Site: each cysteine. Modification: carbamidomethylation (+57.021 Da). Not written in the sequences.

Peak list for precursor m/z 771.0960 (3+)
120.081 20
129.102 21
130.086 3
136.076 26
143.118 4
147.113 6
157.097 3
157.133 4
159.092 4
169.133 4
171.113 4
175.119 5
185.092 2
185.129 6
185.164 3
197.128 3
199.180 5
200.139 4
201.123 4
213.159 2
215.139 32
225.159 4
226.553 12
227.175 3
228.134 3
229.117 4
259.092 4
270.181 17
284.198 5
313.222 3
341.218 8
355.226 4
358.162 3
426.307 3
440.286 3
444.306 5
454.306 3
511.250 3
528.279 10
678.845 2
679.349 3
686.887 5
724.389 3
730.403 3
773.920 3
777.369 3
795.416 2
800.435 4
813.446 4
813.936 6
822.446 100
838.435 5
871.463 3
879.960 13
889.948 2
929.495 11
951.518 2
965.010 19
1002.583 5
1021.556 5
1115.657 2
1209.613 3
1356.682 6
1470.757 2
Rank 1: VGIIAVDPSSPFTGGALLGDRIR - 99%
Mods: none
Molecular formula: C103H171N29O31
Calculated monoisotopic mass: 2310.2696 Da
Matched intensity: 58%
Bonds covered: 11 of 22
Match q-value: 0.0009
Protein match: LAO/AO transport system ATPase (Ferpe_1614, H9UDT0)
Residues: 92-114
Taxon: Fervidobacterium pennivorans
Precursor neutral mass: 2310.266 Da
Residues the ladder does not order: V1-G2, P11-D20, R21-I22
Labelled peaks: [(120.08, "imm(F)"), (129.10, "a2"), (143.12, "internal GI-28"), (157.10, "b2"), (157.13, "internal IA-28"), (171.11, "internal GI"), (175.12, "y1"), (185.09, "internal PS"), (185.13, "internal IA"), (199.18, "internal II-28"), (227.18, "internal II"), (270.18, "b3"), (284.20, "internal GII"), (426.31, "a5"), (444.31, "y3"), (454.31, "b5"), (686.89, "y13^2"), (730.40, "y14^2"), (773.92, "y15^2"), (813.45, "y16-18^2"), (813.94, "y16-17^2"), (822.45, "y16^2"), (879.96, "y17^2"), (929.50, "y18^2"), (965.01, "y19^2"), (1021.56, "y20^2")]

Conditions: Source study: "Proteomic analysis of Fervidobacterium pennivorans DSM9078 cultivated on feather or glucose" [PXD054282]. Sample: Fervidobacterium pennivorans DSM 9078. Experimental condition: strain: DSM 9078; genome: CP003260. Proteolytic enzyme: trypsin. Measurements were performed with Orbitrap Exploris 480 as the instrument.